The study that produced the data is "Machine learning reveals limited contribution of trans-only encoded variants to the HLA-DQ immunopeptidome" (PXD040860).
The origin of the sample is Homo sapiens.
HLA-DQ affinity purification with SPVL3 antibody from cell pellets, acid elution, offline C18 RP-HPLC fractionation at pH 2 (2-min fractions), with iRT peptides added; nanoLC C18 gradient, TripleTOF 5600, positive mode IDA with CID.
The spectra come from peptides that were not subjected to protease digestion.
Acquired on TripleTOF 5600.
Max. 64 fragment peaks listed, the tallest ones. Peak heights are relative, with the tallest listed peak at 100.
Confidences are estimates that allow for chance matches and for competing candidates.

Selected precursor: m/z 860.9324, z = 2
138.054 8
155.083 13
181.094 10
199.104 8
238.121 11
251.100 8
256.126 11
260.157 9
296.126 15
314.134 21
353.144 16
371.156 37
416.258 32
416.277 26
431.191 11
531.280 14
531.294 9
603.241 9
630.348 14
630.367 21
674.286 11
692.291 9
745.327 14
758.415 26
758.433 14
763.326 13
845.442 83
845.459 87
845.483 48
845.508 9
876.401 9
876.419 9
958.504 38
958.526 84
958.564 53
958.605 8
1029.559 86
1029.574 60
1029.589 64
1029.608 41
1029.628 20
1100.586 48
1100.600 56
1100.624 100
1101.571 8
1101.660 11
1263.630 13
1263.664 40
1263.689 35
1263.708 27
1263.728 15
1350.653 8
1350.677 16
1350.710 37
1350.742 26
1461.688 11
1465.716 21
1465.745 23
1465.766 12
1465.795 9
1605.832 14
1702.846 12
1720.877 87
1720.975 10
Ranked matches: {"GPTDSYAAISQVDRLQ": "99%"}
Molecular formula: C73H117N21O27
Error: +4.3 ppm
Backbone bonds with an ion: 13 of 15
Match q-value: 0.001
Source protein: Clathrin light chain A (CLTA, P09496)
Residues: 89-104
Precursor neutral mass: 1719.850 Da
Fragment ions:
y2	260.157
y3	416.258
y4	531.294
y5	630.348
y6	758.415
y7	845.442
y8	958.526
y9	1029.574
y10	1100.600
y11	1263.664
y12	1350.710
y13	1465.716
b2	155.083
b3	256.126
b4	371.156
b7	692.291
b8	763.326
b9	876.401
b14	1461.688
b3-H2O	238.121
b4-H2O	353.144
b6-H2O	603.241
b7-H2O	674.286
b8-H2O	745.327
internal PTD	314.134